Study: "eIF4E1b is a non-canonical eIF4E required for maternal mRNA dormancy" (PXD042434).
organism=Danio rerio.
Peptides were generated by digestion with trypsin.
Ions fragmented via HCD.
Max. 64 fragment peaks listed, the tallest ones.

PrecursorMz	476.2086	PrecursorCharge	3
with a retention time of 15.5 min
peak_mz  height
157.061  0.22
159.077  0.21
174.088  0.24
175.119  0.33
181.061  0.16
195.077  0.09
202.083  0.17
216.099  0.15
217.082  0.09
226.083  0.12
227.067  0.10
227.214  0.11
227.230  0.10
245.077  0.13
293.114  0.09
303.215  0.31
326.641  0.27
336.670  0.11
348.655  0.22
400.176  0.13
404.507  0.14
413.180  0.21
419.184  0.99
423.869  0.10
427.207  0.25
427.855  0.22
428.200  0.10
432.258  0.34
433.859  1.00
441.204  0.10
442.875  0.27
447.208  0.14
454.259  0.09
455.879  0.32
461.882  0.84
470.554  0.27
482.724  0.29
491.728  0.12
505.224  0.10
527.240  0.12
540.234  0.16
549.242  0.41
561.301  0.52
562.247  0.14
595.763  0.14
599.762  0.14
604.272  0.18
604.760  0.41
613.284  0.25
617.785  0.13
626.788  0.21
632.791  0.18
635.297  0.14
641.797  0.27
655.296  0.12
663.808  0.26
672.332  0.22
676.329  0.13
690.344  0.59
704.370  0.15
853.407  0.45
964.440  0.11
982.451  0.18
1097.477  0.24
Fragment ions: 303.215 is y2 +RK; 432.258 is y3 +E; 561.301 is y4 +E; 690.344 is y5 +E; 853.407 is y6 +Y; 427.207 is y6^2+; 982.451 is y7 +E; 491.728 is y7^2+; 1097.477 is y8 +D; 549.242 is y8^2+; 202.083 is b2 +NS; 672.332 is y5-H2O; 336.670 is y5-H2O^2+; 964.440 is y7-H2O; 482.724 is y7-H2O^2+; 540.234 is y8-H2O^2+; 604.272 is y9-H2O^2+; 604.760 is y9-NH3^2+; 174.088 is a2
Rank 1: NSQDEYEEERK (very strong, 99%)
Modifications: none
Calculated mass: 1425.6008 Da
Explained intensity: 35%
Protein match: Signal recognition particle subunit SRP72 (srp72, A0AC58H971)
Location: 135-145
Order taken from the database: N1-S2, R10-K11